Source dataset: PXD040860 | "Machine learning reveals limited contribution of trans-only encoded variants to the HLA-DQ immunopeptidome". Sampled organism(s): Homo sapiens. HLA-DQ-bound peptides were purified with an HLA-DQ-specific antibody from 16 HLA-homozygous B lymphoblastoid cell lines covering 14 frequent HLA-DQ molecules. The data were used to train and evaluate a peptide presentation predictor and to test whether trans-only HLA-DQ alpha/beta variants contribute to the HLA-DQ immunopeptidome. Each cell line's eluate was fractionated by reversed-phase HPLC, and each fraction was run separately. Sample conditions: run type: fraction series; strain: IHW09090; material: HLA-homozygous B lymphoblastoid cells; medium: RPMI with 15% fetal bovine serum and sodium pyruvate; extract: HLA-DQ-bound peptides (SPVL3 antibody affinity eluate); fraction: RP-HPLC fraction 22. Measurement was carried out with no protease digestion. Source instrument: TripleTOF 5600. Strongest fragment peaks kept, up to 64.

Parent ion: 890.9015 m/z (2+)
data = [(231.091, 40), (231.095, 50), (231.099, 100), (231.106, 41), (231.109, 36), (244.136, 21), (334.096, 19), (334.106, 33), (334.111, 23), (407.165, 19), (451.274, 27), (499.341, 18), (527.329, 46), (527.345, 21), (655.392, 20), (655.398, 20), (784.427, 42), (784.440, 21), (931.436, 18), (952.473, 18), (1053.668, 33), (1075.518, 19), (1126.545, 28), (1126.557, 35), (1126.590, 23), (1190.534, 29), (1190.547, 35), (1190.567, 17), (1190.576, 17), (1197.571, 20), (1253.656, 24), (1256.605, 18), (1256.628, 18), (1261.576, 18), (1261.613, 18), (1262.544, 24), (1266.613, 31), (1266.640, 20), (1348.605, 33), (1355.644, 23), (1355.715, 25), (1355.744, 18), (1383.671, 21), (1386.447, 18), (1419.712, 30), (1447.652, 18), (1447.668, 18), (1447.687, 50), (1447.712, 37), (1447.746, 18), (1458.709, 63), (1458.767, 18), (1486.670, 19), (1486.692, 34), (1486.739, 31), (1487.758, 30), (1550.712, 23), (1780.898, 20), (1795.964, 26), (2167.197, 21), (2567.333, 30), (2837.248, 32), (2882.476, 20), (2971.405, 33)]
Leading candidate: SRGLIQEM(ox)SGDASVCPD [99%]
Mods: oxidation on M8
Calculated mass: 1779.7767 Da
Explained intensity: 28%
Backbone bonds with an ion: 10 of 16
Source protein: Semaphorin-4D (SEMA4D, Q92854)
Organism: Homo sapiens
Measured neutral mass: 1779.788 Da
Order not shown by the fragments: S1-R2, G3-I5, M8-G10, P16-D17
Fragment assignments: [(231.10, "y2"), (244.14, "b2"), (334.11, "y3"), (527.33, "b5"), (655.39, "b6"), (784.43, "b7"), (1075.52, "b10"), (1126.55, "b11-CH4SO"), (1190.55, "b11"), (1261.58, "b12"), (1348.61, "b13"), (1447.69, "b14"), (1486.69, "b15-CH4SO"), (1550.71, "b15")]